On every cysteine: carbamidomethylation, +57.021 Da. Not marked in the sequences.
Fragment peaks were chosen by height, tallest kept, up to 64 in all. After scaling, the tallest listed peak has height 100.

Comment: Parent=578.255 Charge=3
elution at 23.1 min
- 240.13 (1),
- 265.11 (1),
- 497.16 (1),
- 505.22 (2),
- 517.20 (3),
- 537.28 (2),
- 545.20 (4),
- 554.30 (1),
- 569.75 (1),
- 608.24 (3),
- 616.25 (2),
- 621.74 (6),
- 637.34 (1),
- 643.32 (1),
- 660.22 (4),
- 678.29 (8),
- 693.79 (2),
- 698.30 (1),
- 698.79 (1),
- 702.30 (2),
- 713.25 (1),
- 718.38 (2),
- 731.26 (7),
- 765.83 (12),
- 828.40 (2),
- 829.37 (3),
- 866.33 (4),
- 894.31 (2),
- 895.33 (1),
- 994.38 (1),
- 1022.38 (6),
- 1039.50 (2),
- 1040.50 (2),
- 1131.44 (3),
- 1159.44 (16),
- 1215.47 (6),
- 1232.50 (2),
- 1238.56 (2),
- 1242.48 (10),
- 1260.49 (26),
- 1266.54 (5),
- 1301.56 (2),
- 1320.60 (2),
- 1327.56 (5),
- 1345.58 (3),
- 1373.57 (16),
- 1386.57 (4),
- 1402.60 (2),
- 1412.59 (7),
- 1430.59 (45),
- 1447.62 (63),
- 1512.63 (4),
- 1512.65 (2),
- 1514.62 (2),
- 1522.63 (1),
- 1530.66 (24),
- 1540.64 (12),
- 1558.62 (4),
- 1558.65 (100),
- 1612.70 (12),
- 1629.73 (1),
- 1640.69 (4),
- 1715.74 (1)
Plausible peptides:
1. YEDHDAYGAHTLGQVG (near certain)
Share of listed intensity explained: 67%
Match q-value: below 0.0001
Source protein: Vitamin B12 receptor (CCNA_01826, A0A0H3C7I0)
Position in protein: 396-411
Cleavage: one end was not made by the enzyme
Order taken from the database: Y1-H4, Y7-A9
Peak labels: 265.11 a2, 497.16 int. EDHD, 517.20 a4, 537.28 y11(2+), 545.20 b4, 621.74 b11-H2O(2+), 660.22 b5, 678.29 b12-H2O(2+), 713.25 b6-H2O, 731.26 b6, 829.37 b15(2+), 994.38 a9, 1022.38 b9, 1131.44 a10, 1159.44 b10, 1232.50 a11, 1242.48 b11-H2O, 1260.49 b11, 1345.58 a12, 1373.57 b12, 1402.60 a13, 1412.59 b13-H2O, 1430.59 b13, 1530.66 a14, 1540.64 b14-H2O, 1558.65 b14, 1640.69 b15-NH3

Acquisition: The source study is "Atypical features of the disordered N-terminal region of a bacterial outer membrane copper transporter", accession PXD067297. Species sampled: Caulobacter vibrioides NA1000. Sample details: strain: NA1000; medium: PYE. enzyme=trypsin. MS/MS acquired on timsTOF Pro.